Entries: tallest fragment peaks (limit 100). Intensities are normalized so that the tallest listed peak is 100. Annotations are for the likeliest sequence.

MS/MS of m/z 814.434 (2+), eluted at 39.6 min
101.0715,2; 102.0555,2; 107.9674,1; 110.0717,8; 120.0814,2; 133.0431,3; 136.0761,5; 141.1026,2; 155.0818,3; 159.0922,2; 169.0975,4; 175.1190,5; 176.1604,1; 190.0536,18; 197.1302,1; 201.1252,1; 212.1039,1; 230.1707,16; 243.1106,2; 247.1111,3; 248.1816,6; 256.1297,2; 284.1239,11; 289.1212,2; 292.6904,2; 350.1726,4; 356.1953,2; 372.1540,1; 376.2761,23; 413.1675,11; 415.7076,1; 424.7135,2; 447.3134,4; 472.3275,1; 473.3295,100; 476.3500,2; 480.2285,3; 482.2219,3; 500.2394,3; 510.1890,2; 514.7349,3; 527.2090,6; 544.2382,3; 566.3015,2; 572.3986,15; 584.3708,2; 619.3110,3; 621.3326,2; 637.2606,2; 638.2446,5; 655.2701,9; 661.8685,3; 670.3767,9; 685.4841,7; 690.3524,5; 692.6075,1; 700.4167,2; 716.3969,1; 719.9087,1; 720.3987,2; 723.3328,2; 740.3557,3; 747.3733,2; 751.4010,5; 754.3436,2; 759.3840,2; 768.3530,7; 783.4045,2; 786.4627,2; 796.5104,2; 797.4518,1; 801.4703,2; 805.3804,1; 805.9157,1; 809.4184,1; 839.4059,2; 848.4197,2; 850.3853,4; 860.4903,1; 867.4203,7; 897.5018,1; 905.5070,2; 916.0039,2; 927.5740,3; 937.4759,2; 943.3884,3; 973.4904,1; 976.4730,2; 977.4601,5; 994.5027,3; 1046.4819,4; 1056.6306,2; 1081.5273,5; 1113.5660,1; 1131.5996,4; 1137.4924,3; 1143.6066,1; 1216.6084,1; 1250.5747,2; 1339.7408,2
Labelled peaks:
* 101.0715 = imm(Q)
* 102.0555 = imm(E)
* 155.0818 = internal PG
* 190.0536 = b1
* 197.1302 = internal VP
* 230.1707 = cleaved tag
* 243.1106 = internal NQ
* 284.1239 = internal PGE
* 289.1212 = b2
* 356.1953 = internal NQL
* 372.1540 = internal ENQ
* 376.2761 = y1
* 413.1675 = internal PGEE
* 473.3295 = y2
* 527.2090 = internal PGEEN
* 572.3986 = y3
* 655.2701 = internal PGEENQ
* 661.8685 = y10-NH3^2
* 670.3767 = y10^2
* 685.4841 = y4
* 719.9087 = y11^2
* 796.5104 = y5-NH3
* 805.9157 = p-NH3^2
* 927.5740 = y6
* 943.3884 = b8
* 1056.6306 = y7
* 1339.7408 = y10
Matches: {"[Acetyl]-M[Oxidation]VPGEENQLVPK[TMT6plex]": "high"}
Molecular formula: C68[13C]4H119N16[15N]O23S
Matched intensity: 57%
Backbone bonds with an ion: 8 of 11
Residues the ladder does not order: P3-E5, N7-Q8

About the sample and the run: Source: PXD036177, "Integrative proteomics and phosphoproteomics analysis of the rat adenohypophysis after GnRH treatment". Sample: Rattus norvegicus. Conditions of this sample: material: adenohypophysis; multiplexed conditions: negative control and GnRH (gonadorelin) treated. Digest: trypsin. Spectra from Q Exactive HF, fragmentation method HCD.